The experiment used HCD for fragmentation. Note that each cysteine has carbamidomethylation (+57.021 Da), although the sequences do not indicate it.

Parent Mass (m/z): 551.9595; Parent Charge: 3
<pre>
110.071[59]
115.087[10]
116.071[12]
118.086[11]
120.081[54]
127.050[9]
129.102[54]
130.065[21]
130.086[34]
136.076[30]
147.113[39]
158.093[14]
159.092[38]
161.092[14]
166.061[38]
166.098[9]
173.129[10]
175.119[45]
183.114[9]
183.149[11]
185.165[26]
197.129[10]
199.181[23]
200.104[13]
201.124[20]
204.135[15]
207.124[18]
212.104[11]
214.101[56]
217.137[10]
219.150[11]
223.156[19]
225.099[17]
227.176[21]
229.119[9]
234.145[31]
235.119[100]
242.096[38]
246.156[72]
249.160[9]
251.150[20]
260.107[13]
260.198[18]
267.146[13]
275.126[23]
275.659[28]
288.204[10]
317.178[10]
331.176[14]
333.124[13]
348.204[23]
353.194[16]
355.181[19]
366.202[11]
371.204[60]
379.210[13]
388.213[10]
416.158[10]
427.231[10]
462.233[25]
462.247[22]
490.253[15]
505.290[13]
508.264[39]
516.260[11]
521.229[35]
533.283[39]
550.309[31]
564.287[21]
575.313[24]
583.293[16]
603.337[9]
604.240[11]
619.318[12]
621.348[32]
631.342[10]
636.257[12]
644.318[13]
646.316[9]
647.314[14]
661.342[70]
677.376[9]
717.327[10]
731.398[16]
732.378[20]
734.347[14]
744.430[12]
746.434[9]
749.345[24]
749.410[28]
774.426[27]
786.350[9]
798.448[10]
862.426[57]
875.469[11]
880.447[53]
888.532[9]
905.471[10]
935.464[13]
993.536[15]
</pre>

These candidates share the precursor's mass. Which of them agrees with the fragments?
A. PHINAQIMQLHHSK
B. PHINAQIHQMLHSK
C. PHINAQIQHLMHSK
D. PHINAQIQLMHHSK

PHINAQIMQLHHSK, option A.

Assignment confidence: 99%
Fragment annotation: 147.11: y1, 234.15: y2, 371.20: y3, 508.26: y4, 621.35: y5, 749.41: y6, 880.45: y7, 993.54: y8, 235.12: b2, 348.20: b3, 462.25: b4, 533.28: b5, 267.15: b5^2+, 661.34: b6, 331.18: b6^2+, 774.43: b7, 905.47: b8, 129.10: y1-18, 130.09: y1-17, 353.19: y3-18, 490.25: y4-18, 603.34: y5-18, 731.40: y6-18, 732.38: y6-17, 366.20: y6-18^2+, 516.26: b5-17, 644.32: b6-17, 207.12: a2, 505.29: a5, 746.43: a7, 200.10: int. AQ, 223.16: int. HI-28, 225.10: int. HS, 251.15: int. HI, 260.11: int. MQ, 275.13: int. HH, 379.21: int. QLH, 388.21: int. LHH, 427.23: int. INAQ, 110.07: immonium H